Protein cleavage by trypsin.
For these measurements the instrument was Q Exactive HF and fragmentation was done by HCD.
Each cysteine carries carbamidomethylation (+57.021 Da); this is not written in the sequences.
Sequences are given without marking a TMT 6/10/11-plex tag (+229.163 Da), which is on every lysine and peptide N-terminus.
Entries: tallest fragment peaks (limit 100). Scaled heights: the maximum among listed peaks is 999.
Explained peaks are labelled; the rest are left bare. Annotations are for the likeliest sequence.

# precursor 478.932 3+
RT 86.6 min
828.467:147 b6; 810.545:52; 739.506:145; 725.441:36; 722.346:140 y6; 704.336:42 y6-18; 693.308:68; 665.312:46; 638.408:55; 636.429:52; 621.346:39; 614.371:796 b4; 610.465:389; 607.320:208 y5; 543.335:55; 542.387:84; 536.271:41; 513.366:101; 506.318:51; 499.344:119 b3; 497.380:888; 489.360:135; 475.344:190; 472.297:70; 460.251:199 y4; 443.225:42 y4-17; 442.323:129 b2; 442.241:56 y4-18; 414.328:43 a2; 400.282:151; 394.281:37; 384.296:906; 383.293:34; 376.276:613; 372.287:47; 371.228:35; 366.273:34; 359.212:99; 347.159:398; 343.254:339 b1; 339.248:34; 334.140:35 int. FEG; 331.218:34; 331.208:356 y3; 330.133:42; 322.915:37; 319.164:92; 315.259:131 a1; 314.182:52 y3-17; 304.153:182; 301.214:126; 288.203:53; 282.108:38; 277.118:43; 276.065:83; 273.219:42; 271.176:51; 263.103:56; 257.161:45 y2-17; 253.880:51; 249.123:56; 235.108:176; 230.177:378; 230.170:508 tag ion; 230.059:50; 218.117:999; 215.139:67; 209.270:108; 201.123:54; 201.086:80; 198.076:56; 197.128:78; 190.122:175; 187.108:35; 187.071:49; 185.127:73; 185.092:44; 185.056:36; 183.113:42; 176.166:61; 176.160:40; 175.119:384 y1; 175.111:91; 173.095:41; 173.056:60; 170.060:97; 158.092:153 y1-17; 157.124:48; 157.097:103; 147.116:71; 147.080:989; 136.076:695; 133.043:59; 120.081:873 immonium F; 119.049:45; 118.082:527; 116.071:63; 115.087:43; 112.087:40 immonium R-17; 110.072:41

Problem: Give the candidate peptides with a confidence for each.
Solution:
* LVGDVDFEGVR (0.99)